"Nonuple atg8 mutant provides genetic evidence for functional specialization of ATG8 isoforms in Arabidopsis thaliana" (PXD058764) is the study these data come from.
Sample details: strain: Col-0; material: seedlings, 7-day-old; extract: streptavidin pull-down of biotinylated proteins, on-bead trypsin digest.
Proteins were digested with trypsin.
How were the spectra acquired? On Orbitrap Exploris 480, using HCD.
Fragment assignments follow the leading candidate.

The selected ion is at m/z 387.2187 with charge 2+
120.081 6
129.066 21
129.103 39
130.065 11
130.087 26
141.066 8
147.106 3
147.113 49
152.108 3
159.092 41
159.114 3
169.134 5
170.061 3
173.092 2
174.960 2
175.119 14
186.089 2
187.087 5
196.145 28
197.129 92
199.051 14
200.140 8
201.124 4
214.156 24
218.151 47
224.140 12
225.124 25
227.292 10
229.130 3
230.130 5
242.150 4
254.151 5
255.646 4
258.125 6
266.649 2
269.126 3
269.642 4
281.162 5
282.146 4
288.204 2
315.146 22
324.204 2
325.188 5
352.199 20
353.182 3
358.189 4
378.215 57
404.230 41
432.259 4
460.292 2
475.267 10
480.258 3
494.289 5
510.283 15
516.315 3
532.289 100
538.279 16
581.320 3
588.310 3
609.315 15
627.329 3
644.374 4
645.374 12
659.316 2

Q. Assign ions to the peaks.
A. 147.11 = y1 | 218.15 = y2 | 404.23 = y3 | 475.27 = y4 | 532.29 = y5 | 266.65 = y5^2 | 645.37 = y6 | 242.15 = b2 | 627.33 = b6 | 129.10 = y1-18 | 130.09 = y1-17 | 200.14 = y2-18 | 201.12 = y2-17 | 224.14 = b2-18 | 225.12 = b2-17 | 281.16 = b3-18 | 282.15 = b3-17 | 352.20 = b4-18 | 353.18 = b4-17 | 538.28 = b5-18 | 609.32 = b6-18 | 214.16 = a2 | 378.22 = prec-18^2 | 129.07 = internal-GA | 230.13 = internal-AW-28 | 258.13 = internal-AW | 315.15 = internal-GAW | 159.09 = W immonium

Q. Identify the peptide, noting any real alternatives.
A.
1) QLGAWAK, probability 99%

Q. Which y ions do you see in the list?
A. y1, y2, y3, y4, y5 and y6.

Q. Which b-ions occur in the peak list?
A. b2 and b6.

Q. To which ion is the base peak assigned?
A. The identity of the m/z 532.289 peak is y5: the last 5 residues (GAWAK), charge 1+.

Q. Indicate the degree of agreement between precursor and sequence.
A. Taking 387.2189 as the calculated m/z, the error equals -0.4 ppm.